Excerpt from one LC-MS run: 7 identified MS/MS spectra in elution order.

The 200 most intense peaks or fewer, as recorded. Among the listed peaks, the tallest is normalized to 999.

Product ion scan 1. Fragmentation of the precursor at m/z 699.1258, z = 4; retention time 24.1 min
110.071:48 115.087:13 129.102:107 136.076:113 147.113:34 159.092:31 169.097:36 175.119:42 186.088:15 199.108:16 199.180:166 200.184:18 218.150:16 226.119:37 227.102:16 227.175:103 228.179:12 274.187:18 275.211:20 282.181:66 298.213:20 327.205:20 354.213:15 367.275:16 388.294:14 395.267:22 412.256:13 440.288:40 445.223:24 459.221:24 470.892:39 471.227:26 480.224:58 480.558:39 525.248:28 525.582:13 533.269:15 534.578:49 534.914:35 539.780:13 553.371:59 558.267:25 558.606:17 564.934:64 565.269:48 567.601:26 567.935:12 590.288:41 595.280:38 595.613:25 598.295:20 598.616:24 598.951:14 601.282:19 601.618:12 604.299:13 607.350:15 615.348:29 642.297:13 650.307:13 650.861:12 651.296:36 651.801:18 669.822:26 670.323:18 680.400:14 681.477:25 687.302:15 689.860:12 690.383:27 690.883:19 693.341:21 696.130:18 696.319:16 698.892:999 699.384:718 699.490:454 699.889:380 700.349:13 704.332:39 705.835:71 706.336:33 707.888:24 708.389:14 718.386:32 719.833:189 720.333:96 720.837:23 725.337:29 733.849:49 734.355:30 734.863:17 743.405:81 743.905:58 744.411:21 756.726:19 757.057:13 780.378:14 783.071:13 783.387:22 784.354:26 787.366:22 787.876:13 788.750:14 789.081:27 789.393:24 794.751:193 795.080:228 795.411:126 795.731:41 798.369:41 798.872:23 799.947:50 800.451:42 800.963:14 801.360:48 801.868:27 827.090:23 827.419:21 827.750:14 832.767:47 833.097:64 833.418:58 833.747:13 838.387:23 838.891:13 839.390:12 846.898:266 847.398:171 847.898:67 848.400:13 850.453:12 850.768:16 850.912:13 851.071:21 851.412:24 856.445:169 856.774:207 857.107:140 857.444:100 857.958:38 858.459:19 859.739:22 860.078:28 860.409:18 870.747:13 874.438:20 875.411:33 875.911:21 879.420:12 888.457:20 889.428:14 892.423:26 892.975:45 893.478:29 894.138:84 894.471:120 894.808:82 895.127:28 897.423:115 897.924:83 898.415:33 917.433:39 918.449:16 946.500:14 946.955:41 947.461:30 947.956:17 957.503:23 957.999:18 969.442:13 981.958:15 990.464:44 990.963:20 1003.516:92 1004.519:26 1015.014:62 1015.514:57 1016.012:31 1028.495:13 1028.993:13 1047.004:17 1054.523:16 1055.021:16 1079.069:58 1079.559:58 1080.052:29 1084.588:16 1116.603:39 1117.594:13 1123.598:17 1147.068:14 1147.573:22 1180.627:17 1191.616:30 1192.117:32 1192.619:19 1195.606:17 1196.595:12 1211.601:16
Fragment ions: 147.113 is y1; 275.211 is y2; 388.294 is y3; 707.888 is y11(2+); 743.405 is y12(2+); 799.947 is y13(2+); 892.975 is y15(2+); 957.503 is y16(2+); 1015.014 is y17(2+); 1079.069 is y18(2+); 1191.616 is y20(2+); 794.751 is y20(3+); 832.767 is y21(3+); 856.445 is y22(3+); 894.138 is y23(3+); 227.175 is b2; 298.213 is b3; 412.256 is b4; 1195.606 is b11; 598.295 is b11(2+); 129.102 is y1-18; 199.180 is a2; 354.213 is internal PQK; 200.184 is a2 M+1; 228.179 is b2 M+1; 708.389 is y11(2+) M+1; 743.905 is y12(2+) M+1; 744.411 is y12(2+) M+2; 795.080 is y20(3+) M+1; 795.411 is y20(3+) M+2; 800.451 is y13(2+) M+1; 833.097 is y21(3+) M+1; 856.774 is y22(3+) M+1; 857.107 is y22(3+) M+2; 857.444 is y22(3+) M+3; 893.478 is y15(2+) M+1; 894.471 is y23(3+) M+1; 894.808 is y23(3+) M+2; 957.999 is y16(2+) M+1; 1015.514 is y17(2+) M+1; 1016.012 is y17(2+) M+2; 1192.117 is y20(2+) M+1; 1192.619 is y20(2+) M+2
Sequences that fit: {"ILANPQKDEADIAQQRENIEELKK": 0.99}
Mods: none
Chemical formula: C119H201N35O42
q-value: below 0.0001
Organism: Akkermansia muciniphila

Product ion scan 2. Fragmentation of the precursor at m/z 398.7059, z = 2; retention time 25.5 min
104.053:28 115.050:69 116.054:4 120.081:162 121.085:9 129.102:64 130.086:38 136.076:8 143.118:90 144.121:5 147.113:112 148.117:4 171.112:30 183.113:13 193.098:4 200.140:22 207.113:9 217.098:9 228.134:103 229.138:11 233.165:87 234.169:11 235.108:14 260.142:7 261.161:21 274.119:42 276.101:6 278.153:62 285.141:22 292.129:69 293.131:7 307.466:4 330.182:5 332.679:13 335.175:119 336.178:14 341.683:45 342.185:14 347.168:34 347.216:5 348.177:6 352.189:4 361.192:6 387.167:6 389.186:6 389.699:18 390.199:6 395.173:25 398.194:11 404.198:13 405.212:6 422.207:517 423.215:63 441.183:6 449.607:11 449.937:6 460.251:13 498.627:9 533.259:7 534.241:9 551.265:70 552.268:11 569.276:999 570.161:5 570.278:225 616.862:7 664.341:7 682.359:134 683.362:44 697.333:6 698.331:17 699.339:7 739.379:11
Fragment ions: 147.113 is y1; 278.153 is y2; 335.175 is y3; 422.207 is y4; 569.276 is y5; 285.141 is y5(2+); 682.359 is y6; 341.683 is y6(2+); 739.379 is y7; 115.050 is b2; 228.134 is b3; 129.102 is y1-18; 130.086 is y1-17; 260.142 is y2-18; 404.198 is y4-18; 551.265 is y5-18; 332.679 is y6-18(2+); 361.192 is y7-18(2+); 200.140 is a3; 389.699 is precursor-18(2+); 143.118 is internal GL-28; 171.112 is internal GL; 207.113 is internal FS-28; 217.098 is internal FS-18; 233.165 is internal LF-28; 235.108 is internal FS; 261.161 is internal LF; 274.119 is internal FSG-18; 276.101 is internal SGM; 292.129 is internal FSG; 405.212 is internal GLFS; 104.053 is imm(M); 120.081 is imm(F); 116.054 is b2 M+1; 121.085 is imm(F) M+1; 144.121 is internal GL-28 M+1; 148.117 is y1 M+1; 229.138 is b3 M+1; 234.169 is internal LF-28 M+1; 293.131 is internal FSG M+1; 336.178 is y3 M+1; 342.185 is y6(2+) M+1; 390.199 is precursor-18(2+) M+1; 552.268 is y5-18 M+1; 570.278 is y5 M+1; 683.362 is y6 M+1
Sequences that fit: {"GGLFSGMK": 0.99}
Mods: none
Chemical formula: C35H57N9O10S
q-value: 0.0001
Organism: Akkermansia muciniphila

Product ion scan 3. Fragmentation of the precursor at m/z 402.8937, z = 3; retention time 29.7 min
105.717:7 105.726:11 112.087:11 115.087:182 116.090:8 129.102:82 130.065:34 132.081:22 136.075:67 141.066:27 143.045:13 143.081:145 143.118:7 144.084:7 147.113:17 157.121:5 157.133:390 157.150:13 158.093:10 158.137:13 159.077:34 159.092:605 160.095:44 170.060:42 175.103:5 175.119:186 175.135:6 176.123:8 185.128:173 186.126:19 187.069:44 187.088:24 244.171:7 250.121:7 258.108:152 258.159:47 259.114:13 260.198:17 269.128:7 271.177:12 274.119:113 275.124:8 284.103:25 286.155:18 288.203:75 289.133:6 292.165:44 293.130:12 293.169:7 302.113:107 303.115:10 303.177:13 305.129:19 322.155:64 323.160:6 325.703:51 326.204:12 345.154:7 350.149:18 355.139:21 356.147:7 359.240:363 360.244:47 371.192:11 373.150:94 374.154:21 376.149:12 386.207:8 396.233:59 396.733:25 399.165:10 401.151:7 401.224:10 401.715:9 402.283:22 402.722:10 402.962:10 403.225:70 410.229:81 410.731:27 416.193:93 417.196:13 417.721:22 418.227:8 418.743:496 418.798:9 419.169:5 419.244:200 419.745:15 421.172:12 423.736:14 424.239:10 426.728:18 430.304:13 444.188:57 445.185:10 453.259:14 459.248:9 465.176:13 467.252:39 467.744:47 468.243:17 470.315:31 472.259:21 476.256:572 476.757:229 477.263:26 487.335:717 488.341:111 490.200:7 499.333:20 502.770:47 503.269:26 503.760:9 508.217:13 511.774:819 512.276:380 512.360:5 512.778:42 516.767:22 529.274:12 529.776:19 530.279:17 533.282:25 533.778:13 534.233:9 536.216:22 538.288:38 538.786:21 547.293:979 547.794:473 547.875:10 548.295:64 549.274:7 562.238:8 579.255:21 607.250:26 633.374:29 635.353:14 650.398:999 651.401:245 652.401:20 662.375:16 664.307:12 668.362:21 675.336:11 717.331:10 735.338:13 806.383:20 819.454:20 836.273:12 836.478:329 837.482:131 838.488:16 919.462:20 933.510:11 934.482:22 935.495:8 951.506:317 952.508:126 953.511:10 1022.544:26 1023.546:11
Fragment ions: 175.119 is y1; 288.203 is y2; 359.240 is y3; 487.335 is y4; 244.171 is y4(2+); 650.398 is y5; 325.703 is y5(2+); 836.478 is y6; 418.743 is y6(2+); 951.506 is y7; 476.256 is y7(2+); 1022.544 is y8; 511.774 is y8(2+); 547.293 is y9(2+); 185.128 is b2; 371.192 is b4; 919.462 is b8; 158.093 is y1-17; 271.177 is y2-17; 633.374 is y5-17; 819.454 is y6-17; 410.229 is y6-17(2+); 934.482 is y7-17; 467.252 is y7-18(2+); 467.744 is y7-17(2+); 502.770 is y8-18(2+); 538.288 is y9-18(2+); 157.133 is a2; 115.087 is internal AA-28; 143.081 is internal AA; 159.077 is internal AD-28; 187.069 is internal AD; 258.108 is internal AAD; 274.119 is internal DW-28; 292.165 is internal YK; 302.113 is internal DW; 322.155 is internal WY-28; 350.149 is internal WY; 373.150 is internal ADW; 444.188 is internal AADW; 465.176 is internal DWY; 536.216 is internal ADWY; 112.087 is imm(R-17); 136.075 is imm(Y); 159.092 is imm(W); 116.090 is internal AA-28 M+1; 144.084 is internal AA M+1; 158.137 is a2 M+1; 160.095 is imm(W) M+1; 176.123 is y1 M+1; 259.114 is internal AAD M+1; 275.124 is internal DW-28 M+1; 293.169 is internal YK M+1; 303.115 is internal DW M+1; 323.160 is internal WY-28 M+1; 326.204 is y5(2+) M+1; 360.244 is y3 M+1; 374.154 is internal ADW M+1; 410.731 is y6-17(2+) M+1; 419.244 is y6(2+) M+1; 419.745 is y6(2+) M+2; 468.243 is y7-17(2+) M+1; 476.757 is y7(2+) M+1; 477.263 is y7(2+) M+2; 488.341 is y4 M+1; 503.269 is y8-18(2+) M+1; 512.276 is y8(2+) M+1; 512.778 is y8(2+) M+2; 538.786 is y9-18(2+) M+1; 547.794 is y9(2+) M+1; 548.295 is y9(2+) M+2; 651.401 is y5 M+1; 652.401 is y5 M+2; 837.482 is y6 M+1; 838.488 is y6 M+2; 952.508 is y7 M+1; 953.511 is y7 M+2; 1023.546 is y8 M+1
Sequences that fit: {"LAADWYKALR": 0.99}
Mods: none
Chemical formula: C57H87N15O14
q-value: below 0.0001
Organism: Akkermansia muciniphila

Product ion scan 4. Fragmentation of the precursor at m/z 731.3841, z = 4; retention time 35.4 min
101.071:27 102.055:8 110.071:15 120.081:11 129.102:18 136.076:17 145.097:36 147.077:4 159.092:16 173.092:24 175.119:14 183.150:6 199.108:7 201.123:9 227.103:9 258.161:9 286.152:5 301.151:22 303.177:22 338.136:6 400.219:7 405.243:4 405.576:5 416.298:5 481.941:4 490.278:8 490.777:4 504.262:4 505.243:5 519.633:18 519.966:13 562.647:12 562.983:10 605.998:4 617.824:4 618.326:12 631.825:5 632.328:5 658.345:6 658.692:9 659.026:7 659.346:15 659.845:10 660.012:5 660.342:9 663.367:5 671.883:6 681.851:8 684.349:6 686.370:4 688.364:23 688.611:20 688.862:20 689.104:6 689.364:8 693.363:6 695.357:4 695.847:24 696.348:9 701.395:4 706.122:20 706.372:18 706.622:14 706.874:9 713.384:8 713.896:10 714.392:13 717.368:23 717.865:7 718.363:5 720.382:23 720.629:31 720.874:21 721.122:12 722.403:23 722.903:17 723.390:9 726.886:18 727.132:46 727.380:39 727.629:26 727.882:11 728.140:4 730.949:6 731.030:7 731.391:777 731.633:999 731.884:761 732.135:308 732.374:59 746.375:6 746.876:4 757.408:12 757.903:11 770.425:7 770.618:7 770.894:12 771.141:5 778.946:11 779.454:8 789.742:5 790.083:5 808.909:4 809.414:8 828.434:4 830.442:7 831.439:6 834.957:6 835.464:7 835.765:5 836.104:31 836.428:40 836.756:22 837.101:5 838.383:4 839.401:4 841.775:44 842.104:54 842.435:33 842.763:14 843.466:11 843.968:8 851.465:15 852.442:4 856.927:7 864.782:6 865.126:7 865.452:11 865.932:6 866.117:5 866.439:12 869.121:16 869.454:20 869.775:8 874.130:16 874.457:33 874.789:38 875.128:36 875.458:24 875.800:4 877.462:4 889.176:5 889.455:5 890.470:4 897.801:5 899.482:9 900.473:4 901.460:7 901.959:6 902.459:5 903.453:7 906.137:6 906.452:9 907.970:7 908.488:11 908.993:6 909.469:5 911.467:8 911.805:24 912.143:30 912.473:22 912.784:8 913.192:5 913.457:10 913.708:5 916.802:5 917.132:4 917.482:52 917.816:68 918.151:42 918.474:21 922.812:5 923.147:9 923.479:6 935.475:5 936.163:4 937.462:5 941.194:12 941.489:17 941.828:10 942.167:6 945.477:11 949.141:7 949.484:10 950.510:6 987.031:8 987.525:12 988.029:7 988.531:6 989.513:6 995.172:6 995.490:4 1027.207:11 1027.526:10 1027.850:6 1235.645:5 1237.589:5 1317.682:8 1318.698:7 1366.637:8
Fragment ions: 175.119 is y1; 303.177 is y2; 405.243 is y10(3+); 671.883 is y11(2+); 722.403 is y12(2+); 481.941 is y12(3+); 778.946 is y13(2+); 519.633 is y13(3+); 843.466 is y14(2+); 562.647 is y14(3+); 989.513 is y16(2+); 660.012 is y16(3+); 809.414 is y19(3+); 841.775 is y20(3+); 917.482 is y22(3+); 688.364 is y22(4+); 706.122 is y23(4+); 173.092 is b2; 301.151 is b3; 400.219 is b4; 945.477 is b8; 1237.589 is b10; 1366.637 is b11; 916.802 is b23(3+); 286.152 is y2-17; 663.367 is y11-17(2+); 713.896 is y12-17(2+); 770.425 is y13-17(2+); 834.957 is y14-17(2+); 899.482 is y15-17(2+); 145.097 is a2; 726.886 is precursor-18(4+); 727.132 is precursor-17(4+); 101.071 is imm(Q); 102.055 is imm(E); 136.076 is imm(Y); 405.576 is y10(3+) M+1; 519.966 is y13(3+) M+1; 562.983 is y14(3+) M+1; 660.342 is y16(3+) M+1; 688.611 is y22(4+) M+1; 688.862 is y22(4+) M+2; 706.372 is y23(4+) M+1; 706.622 is y23(4+) M+2; 706.874 is y23(4+) M+3; 714.392 is y12-17(2+) M+1; 722.903 is y12(2+) M+1; 727.380 is precursor-17(4+) M+1; 727.629 is precursor-17(4+) M+2; 727.882 is precursor-17(4+) M+3; 779.454 is y13(2+) M+1; 835.464 is y14-17(2+) M+1; 842.104 is y20(3+) M+1; 842.435 is y20(3+) M+2; 842.763 is y20(3+) M+3; 843.968 is y14(2+) M+1; 917.132 is b23(3+) M+1; 917.816 is y22(3+) M+1; 918.151 is y22(3+) M+2
Sequences that fit: {"TAQVPREYYEELTETVRVGLREQR": 0.90}
Mods: none
Chemical formula: C126H204N38O42
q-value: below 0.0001
Organism: Akkermansia muciniphila

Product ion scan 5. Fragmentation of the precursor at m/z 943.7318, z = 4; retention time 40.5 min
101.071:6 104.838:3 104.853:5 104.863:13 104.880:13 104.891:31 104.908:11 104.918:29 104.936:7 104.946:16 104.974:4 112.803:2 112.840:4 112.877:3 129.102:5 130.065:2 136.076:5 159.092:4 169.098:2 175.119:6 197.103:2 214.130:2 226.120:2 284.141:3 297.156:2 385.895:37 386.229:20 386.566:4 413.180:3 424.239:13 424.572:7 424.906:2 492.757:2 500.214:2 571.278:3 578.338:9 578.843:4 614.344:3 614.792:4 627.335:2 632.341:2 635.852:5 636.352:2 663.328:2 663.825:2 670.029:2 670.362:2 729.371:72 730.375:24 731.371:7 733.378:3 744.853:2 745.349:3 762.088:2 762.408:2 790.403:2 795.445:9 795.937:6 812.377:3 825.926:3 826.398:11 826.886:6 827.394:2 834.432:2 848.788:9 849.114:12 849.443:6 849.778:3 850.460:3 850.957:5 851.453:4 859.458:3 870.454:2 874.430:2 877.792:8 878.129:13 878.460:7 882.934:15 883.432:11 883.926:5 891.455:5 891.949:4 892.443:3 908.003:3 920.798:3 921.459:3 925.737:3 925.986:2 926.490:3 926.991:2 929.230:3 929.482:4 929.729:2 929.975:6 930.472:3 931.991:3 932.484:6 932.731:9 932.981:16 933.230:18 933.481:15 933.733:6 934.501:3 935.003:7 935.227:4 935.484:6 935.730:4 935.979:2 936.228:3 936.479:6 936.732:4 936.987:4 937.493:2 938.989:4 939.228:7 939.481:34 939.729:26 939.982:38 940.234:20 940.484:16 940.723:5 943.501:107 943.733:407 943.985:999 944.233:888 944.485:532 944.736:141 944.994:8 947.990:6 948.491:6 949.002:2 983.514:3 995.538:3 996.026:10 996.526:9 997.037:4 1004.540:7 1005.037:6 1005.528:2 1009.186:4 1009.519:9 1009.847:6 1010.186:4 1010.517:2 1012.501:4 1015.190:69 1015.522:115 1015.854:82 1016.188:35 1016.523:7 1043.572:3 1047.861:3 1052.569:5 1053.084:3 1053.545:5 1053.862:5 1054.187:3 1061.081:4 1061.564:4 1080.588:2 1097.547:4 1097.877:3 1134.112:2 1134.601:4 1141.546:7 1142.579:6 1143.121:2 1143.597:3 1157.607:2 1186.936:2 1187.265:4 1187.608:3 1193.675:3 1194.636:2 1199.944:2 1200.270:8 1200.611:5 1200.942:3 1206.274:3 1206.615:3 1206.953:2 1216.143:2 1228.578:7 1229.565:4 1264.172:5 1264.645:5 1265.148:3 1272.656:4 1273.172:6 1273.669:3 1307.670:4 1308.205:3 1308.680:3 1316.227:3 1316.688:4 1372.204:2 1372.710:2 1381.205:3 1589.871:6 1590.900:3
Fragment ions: 175.119 is y1; 578.338 is y10(2+); 385.895 is y10(3+); 635.852 is y11(2+); 424.239 is y11(3+); 834.432 is y15(2+); 891.455 is y16(2+); 947.990 is y17(2+); 1004.540 is y18(2+); 670.029 is y18(3+); 1061.081 is y19(2+); 1272.656 is y22(2+); 848.788 is y22(3+); 877.792 is y23(3+); 920.798 is y24(3+); 1015.190 is y26(3+); 1186.936 is y31(3+); 929.482 is y32(4+); 214.130 is b2; 614.344 is b6; 729.371 is b7; 1012.501 is b9; 1141.546 is b10; 571.278 is b10(2+); 1228.578 is b11; 614.792 is b11(2+); 663.328 is b12(2+); 744.853 is b13(2+); 882.934 is b15(2+); 1199.944 is b32(3+); 627.335 is y11-17(2+); 733.378 is y13-17(2+); 790.403 is y14-17(2+); 825.926 is y15-17(2+); 938.989 is y17-18(2+); 995.538 is y18-18(2+); 1052.569 is y19-17(2+); 1307.670 is y23-17(2+); 1372.204 is y24-17(2+); 197.103 is b2-17; 939.228 is precursor-18(4+); 943.733 is precursor(4+); 284.141 is internal PW; 413.180 is internal PWE; 500.214 is internal PWES; 101.071 is imm(Q); 136.076 is imm(Y); 159.092 is imm(W); 386.229 is y10(3+) M+1; 386.566 is y10(3+) M+2; 424.572 is y11(3+) M+1; 424.906 is y11(3+) M+2; 578.843 is y10(2+) M+1; 636.352 is y11(2+) M+1; 663.825 is b12(2+) M+1; 670.362 is y18(3+) M+1; 730.375 is b7 M+1; 745.349 is b13(2+) M+1; 878.129 is y23(3+) M+1; 878.460 is y23(3+) M+2; 883.432 is b15(2+) M+1; 891.949 is y16(2+) M+1; 892.443 is y16(2+) M+2; 929.729 is y32(4+) M+1; 929.975 is y32(4+) M+2; 943.985 is precursor(4+) M+1; 944.233 is precursor(4+) M+2; 944.485 is precursor(4+) M+3; 948.491 is y17(2+) M+1; 1005.037 is y18(2+) M+1; 1015.522 is y26(3+) M+1; 1015.854 is y26(3+) M+2; 1016.188 is y26(3+) M+3; 1187.265 is y31(3+) M+1; 1187.608 is y31(3+) M+2; 1200.270 is b32(3+) M+1; 1200.611 is b32(3+) M+2; 1200.942 is b32(3+) M+3; 1372.710 is y24-17(2+) M+1
Sequences that fit: {"GRVGLMDPWESPYYIILNANPDDRTPRVQVGSR": 0.90}
Mods: none
Chemical formula: C166H259N49O50S
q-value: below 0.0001
Organism: Akkermansia muciniphila

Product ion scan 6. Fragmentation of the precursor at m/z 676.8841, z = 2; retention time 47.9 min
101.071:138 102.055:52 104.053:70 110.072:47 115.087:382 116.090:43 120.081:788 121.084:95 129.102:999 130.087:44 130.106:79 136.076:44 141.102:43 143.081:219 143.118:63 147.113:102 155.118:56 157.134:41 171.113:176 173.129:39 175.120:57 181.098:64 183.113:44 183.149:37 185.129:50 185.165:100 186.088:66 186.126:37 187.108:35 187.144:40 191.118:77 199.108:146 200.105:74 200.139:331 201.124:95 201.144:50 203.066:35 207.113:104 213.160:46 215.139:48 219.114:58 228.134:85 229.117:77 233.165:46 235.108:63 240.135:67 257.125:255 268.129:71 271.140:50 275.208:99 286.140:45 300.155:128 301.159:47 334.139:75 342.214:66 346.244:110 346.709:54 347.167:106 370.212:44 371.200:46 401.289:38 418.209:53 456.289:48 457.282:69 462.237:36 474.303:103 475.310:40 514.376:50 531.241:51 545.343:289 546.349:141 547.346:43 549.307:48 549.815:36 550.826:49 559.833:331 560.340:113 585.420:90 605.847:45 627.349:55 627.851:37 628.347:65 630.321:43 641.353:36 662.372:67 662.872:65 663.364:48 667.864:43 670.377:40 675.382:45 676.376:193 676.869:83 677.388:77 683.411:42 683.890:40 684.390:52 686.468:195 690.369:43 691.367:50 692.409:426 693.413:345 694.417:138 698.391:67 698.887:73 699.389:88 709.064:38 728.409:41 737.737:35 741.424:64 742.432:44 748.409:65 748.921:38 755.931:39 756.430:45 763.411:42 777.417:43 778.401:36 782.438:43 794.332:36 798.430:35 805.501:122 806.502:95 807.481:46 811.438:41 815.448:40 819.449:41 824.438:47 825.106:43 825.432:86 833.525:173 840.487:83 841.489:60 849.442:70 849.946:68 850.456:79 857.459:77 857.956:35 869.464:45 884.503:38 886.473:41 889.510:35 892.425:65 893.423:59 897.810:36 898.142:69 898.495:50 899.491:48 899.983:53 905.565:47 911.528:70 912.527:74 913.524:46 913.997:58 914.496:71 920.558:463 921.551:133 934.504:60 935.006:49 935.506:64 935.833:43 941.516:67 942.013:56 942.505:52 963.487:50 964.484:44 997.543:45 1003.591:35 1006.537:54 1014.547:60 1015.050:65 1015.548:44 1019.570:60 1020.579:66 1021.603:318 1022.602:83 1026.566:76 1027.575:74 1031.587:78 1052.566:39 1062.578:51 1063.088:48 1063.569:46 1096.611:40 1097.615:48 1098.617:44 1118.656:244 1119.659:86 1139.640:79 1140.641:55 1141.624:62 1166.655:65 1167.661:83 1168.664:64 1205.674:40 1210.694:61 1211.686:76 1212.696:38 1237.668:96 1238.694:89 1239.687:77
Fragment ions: 175.120 is y1; 401.289 is y3; 514.376 is y4; 686.468 is y6; 833.525 is y7; 920.558 is y8; 1021.603 is y9; 1118.656 is y10; 559.833 is y10(2+); 1205.674 is y11; 235.108 is b2; 1003.591 is y9-18; 550.826 is y10-18(2+); 207.113 is a2; 268.129 is internal SPT-18; 286.140 is internal SPT; 120.081 is imm(F); 121.084 is imm(F) M+1; 560.340 is y10(2+) M+1; 1022.602 is y9 M+1; 1119.659 is y10 M+1
Sequences that fit: {"FSPTSFTALLLR": 0.99}
Mods: none
Chemical formula: C64H101N15O17
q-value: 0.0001
Organism: Akkermansia muciniphila

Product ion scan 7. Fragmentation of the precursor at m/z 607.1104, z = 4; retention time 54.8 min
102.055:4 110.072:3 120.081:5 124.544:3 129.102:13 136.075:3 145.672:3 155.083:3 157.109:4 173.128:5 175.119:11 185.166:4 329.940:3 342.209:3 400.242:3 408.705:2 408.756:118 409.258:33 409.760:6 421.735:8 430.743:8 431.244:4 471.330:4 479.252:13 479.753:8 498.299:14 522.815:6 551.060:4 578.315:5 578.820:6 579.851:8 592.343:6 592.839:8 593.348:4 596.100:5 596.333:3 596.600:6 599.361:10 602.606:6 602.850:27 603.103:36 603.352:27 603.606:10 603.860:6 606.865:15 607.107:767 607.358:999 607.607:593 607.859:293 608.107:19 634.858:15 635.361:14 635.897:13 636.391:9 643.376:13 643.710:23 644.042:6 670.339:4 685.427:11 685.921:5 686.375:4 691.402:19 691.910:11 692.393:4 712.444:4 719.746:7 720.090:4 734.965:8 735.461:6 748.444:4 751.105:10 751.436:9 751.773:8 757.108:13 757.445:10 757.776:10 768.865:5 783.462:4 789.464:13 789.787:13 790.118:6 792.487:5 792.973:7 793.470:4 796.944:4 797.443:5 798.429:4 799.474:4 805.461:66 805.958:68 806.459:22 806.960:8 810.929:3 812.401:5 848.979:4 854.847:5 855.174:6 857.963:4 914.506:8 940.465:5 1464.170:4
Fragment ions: 175.119 is y1; 408.756 is y7(2+); 522.815 is y9(2+); 635.897 is y11(2+); 685.427 is y12(2+); 734.965 is y13(2+); 792.487 is y14(2+); 643.376 is y17(3+); 757.108 is y20(3+); 498.299 is b4; 686.375 is b6; 421.735 is b7(2+); 479.252 is b8(2+); 578.315 is b10(2+); 634.858 is b11(2+); 691.402 is b12(2+); 805.461 is b14(2+); 848.979 is b15(2+); 751.105 is b20(3+); 157.109 is y1-18; 342.209 is y3-17; 599.361 is y5-17; 712.444 is y6-17; 799.474 is y7-17; 400.242 is y7-17(2+); 914.506 is y8-17; 783.462 is y14-18(2+); 940.465 is b8-17; 796.944 is b14-17(2+); 602.606 is precursor-18(4+); 602.850 is precursor-17(4+); 607.107 is precursor(4+); 102.055 is imm(E); 409.258 is y7(2+) M+1; 409.760 is y7(2+) M+2; 479.753 is b8(2+) M+1; 578.820 is b10(2+) M+1; 603.103 is precursor-17(4+) M+1; 603.352 is precursor-17(4+) M+2; 603.606 is precursor-17(4+) M+3; 607.358 is precursor(4+) M+1; 607.607 is precursor(4+) M+2; 607.859 is precursor(4+) M+3; 635.361 is b11(2+) M+1; 643.710 is y17(3+) M+1; 644.042 is y17(3+) M+2; 735.461 is y13(2+) M+1; 751.436 is b20(3+) M+1; 751.773 is b20(3+) M+2; 757.445 is y20(3+) M+1; 757.776 is y20(3+) M+2; 797.443 is b14-17(2+) M+1; 805.958 is b14(2+) M+1; 806.459 is b14(2+) M+2; 806.960 is b14(2+) M+3
Sequences that fit: {"RLVEMGRDVVILLDSLTRLAR": 0.99}
Mods: none
Chemical formula: C105H189N33O30S
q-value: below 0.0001
Organism: Akkermansia muciniphila

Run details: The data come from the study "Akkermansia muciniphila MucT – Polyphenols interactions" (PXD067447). The sample analysed here came from Akkermansia muciniphila ATCC BAA-835. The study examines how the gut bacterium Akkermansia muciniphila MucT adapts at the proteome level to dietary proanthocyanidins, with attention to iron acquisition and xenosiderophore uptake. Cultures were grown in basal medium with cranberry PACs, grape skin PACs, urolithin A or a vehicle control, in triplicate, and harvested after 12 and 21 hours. Sample details: strain: MucT (ATCC BAA-835); material: cells; medium: basal medium; treatment: vehicle control; time: 12 h. Peptides were produced with trypsin as the protease. MS2 spectra: HCD, acquired on Orbitrap Exploris 480.